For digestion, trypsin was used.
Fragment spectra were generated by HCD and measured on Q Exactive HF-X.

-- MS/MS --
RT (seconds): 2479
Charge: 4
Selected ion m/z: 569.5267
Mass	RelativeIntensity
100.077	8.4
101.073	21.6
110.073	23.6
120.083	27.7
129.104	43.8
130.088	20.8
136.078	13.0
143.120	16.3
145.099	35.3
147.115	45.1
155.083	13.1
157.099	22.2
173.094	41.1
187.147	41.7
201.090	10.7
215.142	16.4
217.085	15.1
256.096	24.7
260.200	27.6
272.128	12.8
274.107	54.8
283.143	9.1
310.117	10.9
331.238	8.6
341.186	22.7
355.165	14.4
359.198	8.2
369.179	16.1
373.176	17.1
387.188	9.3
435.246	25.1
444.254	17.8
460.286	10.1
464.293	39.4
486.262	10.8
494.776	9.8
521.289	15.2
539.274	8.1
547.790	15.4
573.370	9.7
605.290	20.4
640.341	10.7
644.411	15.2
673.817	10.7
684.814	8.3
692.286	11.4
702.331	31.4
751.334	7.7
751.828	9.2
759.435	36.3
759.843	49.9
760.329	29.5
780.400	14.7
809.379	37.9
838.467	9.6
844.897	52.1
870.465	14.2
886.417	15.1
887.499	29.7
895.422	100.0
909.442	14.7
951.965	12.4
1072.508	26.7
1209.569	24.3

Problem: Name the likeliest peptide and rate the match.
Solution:
* VGDTITAVDGHHYENSDGFIK | 0.99

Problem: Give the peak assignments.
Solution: y(16)^2 895.422, int. GDT 274.107, y(15)^2 844.897, y(13)^2 759.843, y(1) 147.115, a(2) 129.104, int. TI-CO 187.147, int. TA 173.094, y(4) 464.293, y(14)^2 809.379, int. TA-CO 145.099, y(12)^2 702.331, Imm-F 120.083, y(2) 260.200, y(9) 1072.508, int. GDT-H2O 256.096, y(10) 1209.569, Imm-H 110.073, b(2) 157.099, y(1)-NH3 130.088, y(10)^2 605.290, b(4) 373.176, int. TI 215.142, y(16)-H2O^2 886.417, int. DT 217.085, y(8) 909.442, y(7) 780.400, b(4)-H2O 355.165, int. TA-H2O 155.083, Imm-Y 136.078, b(3) 272.128, y(17)^2 951.965, int. DGH 310.117, b(5) 486.262, b(7)-H2O 640.341, y(11)^2 673.817, y(13)-NH3^2 751.334

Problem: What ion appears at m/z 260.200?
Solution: m/z 260.200 is y(2): the last 2 residues (IK), charge 1+.

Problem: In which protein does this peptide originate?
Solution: PDZ domain-containing protein (KII88_06880, A0AB35G0W8, Leuconostoc gelidum), residues 149 to 169 (not unique: other genes encoding it, 2).